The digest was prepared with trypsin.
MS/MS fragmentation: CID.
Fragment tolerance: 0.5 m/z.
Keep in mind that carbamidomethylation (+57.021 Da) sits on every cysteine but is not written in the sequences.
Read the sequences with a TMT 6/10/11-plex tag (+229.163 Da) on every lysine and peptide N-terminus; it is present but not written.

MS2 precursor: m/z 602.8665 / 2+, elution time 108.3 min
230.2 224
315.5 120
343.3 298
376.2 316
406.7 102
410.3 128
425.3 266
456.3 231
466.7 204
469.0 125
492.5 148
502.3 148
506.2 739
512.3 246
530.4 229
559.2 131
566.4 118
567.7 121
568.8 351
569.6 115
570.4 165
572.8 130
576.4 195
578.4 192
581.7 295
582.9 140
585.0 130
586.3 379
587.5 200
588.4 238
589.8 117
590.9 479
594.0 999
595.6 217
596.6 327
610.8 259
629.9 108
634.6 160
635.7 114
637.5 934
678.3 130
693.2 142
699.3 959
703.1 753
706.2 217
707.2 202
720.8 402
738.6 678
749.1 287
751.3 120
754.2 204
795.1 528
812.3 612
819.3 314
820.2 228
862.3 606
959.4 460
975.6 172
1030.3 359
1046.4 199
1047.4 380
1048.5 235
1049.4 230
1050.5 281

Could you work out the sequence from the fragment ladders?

From precursor m/z 602.8665 and charge 2+, the neutral mass comes to 1203.718 Da.

Beginning at water plus a proton (19.018), read the y ions from the C-terminus:
y ion 506.2: +487.2 = an unread stretch
y ion 749.1: +242.9 = tentatively D + Q, or E + N, or G + W, or R + S, order unknown
y ion 862.3: +113.2 = L/I
Delta mass, final y ion to intact peptide (MH+): 342.4 = L/I with the terminal +229.16

b ions, from the N-terminus, starting at a proton (1.007):
b1 343.3: +342.3 = L/I with the terminal +229.16
b2 456.3: +113.0 = L/I
b3 570.4: +114.1 = N
b4 699.3: +128.9 = E
b5 812.3: +113.0 = L/I
b6 959.4: +147.1 = F
b7 1030.3: +70.9 = A
From the end of the b ladder to the whole peptide (MH+, less water): 156.4 = R

This spectrum was matched to LLNELFAR, which has a computed mass of 1203.718 Da. The ladders do not distinguish L from I.

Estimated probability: 0.99
Fragment matches: 506.2 (y4), 749.1 (y6 +NE), 862.3 (y7 +L), 343.3 (b1 +L), 456.3 (b2 +L), 570.4 (b3 +N), 699.3 (b4 +E), 812.3 (b5 +L), 959.4 (b6 +F), 1030.3 (b7 +A), 594.0 (prec-H2O++)